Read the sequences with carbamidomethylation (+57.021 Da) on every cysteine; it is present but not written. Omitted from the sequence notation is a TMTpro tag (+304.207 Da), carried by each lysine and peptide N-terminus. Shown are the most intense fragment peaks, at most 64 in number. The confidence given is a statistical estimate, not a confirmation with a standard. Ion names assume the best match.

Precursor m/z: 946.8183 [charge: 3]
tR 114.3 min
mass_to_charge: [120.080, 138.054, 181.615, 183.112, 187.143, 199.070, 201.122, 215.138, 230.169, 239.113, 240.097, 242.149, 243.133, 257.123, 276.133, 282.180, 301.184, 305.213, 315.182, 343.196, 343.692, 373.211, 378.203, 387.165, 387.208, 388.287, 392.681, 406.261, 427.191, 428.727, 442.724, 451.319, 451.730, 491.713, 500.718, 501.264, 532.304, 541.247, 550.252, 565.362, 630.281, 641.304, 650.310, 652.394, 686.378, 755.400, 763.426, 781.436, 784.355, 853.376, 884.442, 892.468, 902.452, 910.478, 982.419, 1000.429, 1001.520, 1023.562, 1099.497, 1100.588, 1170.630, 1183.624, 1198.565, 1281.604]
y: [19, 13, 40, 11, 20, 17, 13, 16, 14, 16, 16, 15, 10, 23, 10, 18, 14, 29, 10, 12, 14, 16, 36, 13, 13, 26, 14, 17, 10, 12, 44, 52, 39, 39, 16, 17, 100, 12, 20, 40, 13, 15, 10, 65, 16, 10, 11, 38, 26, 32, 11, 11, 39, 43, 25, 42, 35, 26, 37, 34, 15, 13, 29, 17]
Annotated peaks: 532.304 (b3-H3PO4) | 652.394 (y3) | 451.319 (y1) | 910.478 (y5) | 1000.429 (b7) | 565.362 (y2) | 902.452 (b7-H3PO4) | 781.436 (y4) | 1099.497 (b8) | 1001.520 (b8-H3PO4) | 1100.588 (b9-H3PO4) | 853.376 (b6-H2O) | 305.213 (cleaved tag) | 1198.565 (b9) | 784.355 (b5) | 1023.562 (y6) | 982.419 (b7-H2O) | 257.123 (internal-QQ) | 187.143 (internal-TL-CO) | 120.080 (imm F) | 1281.604 (b10-H2O) | 406.261 (b1) | 215.138 (internal-TL) | 686.378 (b5-H3PO4) | 1170.630 (y7) | 242.149 (internal-LQ) | 630.281 (b3) | 201.122 (internal-VT) | 343.196 (internal-TLQ) | 892.468 (y5-H2O) | 183.112 (internal-VT-H2O) | 763.426 (y4-H2O) | 243.133 (internal-LE) | 276.133 (internal-QF)
Best match: TGS(+79.97)PGSEVVTLQQFLEESNK, near certain, 99%
Modified residues: phosphorylation on S3; Formula: C108[13C]14H199N26[15N]4O44P; Monoisotopic mass: 2837.4345 Da; Mass error: -0.5 ppm; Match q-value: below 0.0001; Taxon: Homo sapiens

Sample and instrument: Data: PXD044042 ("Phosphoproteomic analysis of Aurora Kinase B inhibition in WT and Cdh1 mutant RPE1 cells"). Origin (species): Homo sapiens. Conditions of this sample: strain: RPE1; material: cells; tmt mix: wild type and Cdh1 mutant, barasertib and untreated. Proteolysis was carried out with trypsin. These are HCD spectra acquired on Orbitrap Eclipse.